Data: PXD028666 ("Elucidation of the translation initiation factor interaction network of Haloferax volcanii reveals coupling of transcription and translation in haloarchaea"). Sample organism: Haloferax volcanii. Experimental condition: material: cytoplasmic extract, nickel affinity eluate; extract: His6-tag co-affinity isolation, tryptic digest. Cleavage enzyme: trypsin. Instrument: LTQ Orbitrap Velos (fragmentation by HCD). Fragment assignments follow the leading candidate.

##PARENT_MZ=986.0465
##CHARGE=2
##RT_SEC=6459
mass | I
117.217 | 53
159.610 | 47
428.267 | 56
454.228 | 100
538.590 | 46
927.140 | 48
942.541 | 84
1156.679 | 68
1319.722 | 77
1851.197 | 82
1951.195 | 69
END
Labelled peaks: 428.267 [y4], 942.541 [y10], 1156.679 [y12], 1319.722 [y13], 454.228 [int(PIQD)]
Proposed peptide: VPIQDVYTISGIGTVPVGR, 0.60
Measured neutral mass: 1970.078 Da